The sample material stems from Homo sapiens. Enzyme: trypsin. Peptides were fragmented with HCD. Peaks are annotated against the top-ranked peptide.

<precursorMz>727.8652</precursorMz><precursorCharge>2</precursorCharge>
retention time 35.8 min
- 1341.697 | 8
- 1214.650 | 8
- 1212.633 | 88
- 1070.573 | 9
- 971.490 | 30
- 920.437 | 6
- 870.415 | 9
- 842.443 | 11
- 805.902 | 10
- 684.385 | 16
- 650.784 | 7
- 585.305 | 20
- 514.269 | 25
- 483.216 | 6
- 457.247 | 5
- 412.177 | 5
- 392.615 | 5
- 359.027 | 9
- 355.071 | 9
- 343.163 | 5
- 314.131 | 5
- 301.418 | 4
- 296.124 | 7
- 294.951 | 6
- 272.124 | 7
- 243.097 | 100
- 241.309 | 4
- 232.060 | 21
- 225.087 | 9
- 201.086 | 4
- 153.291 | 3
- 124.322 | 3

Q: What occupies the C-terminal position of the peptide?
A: Arginine, written R.

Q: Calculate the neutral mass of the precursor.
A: A neutral mass of 1453.716 Da follows from (m/z − 1.00728) × 2.

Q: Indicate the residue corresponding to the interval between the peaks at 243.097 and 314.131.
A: The separation is 71.034, consistent with alanine (A) at residue mass 71.037.

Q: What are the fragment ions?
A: y4 = 457.247, y5 +G = 514.269, y6 +A = 585.305, y7 +V = 684.385, y9 +SA = 842.443, y10 +E = 971.490, y11 +V = 1070.573, y13 +AA = 1212.633, y14 +E = 1341.697, b2 +[Acetyl]-AE = 243.097, b3 +A = 314.131, b9 = 870.415, b2-H2O = 225.087, b3-H2O = 296.124, internal-EA = 201.086, internal-EAA = 272.124

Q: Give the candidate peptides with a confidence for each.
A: [Acetyl]-AEAAVESAVAGPQGR [almost certain, 99%]

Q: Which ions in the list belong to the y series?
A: y4, y5, y6, y7, y9, y10, y11, y13 and y14.

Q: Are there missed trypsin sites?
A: There are none.

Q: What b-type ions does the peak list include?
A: b2, b3 and b9.

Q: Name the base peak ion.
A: mz=243.097; ion=b2; description=the first 2 residues (AE), charge 1+